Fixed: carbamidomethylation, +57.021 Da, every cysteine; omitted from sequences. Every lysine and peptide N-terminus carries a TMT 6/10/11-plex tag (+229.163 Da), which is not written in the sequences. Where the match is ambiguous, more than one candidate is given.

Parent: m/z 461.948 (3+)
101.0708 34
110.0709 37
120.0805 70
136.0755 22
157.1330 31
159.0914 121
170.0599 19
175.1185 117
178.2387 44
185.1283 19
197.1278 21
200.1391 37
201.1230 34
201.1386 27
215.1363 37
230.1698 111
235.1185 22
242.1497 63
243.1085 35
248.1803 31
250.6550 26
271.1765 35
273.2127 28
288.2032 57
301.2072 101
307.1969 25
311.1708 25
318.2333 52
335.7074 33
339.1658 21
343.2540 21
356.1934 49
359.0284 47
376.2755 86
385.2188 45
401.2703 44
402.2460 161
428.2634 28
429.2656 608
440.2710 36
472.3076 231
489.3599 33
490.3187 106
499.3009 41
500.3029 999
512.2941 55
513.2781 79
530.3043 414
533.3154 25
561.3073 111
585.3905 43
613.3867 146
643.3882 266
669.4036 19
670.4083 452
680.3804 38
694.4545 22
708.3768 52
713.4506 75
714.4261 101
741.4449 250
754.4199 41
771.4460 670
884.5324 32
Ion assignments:
* 101.0708 = Imm-Q
* 157.1330 = internal AL-CO
* 175.1185 = y1
* 185.1283 = internal AL
* 230.1698 = intact tag
* 242.1497 = internal LQ
* 243.1085 = internal QN
* 271.1765 = y2-NH3
* 273.2127 = a1
* 288.2032 = y2
* 301.2072 = b1
* 356.1934 = internal LQN
* 385.2188 = y3-NH3
* 401.2703 = a2
* 402.2460 = y3
* 429.2656 = b2
* 472.3076 = a3
* 500.3029 = b3
* 512.2941 = y4-H2O
* 513.2781 = y4-NH3
* 530.3043 = y4
* 585.3905 = a4
* 613.3867 = b4
* 643.3882 = y5
* 670.4083 = b5
* 713.4506 = a6
* 714.4261 = y6
* 741.4449 = b6
* 754.4199 = y7-NH3
* 771.4460 = y7
* 884.5324 = y8
Proposed peptide: AQALGALQNIR
Match probability: 99%
Modified residues: only the fixed ones | Elemental formula: C57[13C]4H107N18[15N]O17 | Monoisotopic mass: 1382.8197 Da | Backbone bonds with an ion: 10 of 10 | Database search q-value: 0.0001 | From protein: Collagen type XII alpha 1 chain (COL12A1, A0ABI7XGY5) | Protein positions: 2384-2394 | Observed mass: 1382.822 Da | Order taken from the database: none

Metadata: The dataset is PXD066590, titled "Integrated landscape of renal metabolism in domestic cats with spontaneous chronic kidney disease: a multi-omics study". Sample: Felis catus. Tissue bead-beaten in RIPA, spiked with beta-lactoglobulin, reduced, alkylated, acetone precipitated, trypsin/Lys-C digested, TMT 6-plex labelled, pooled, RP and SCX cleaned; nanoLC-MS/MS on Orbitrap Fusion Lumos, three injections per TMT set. Protease used: trypsin. The spectra were recorded on Orbitrap Fusion Lumos.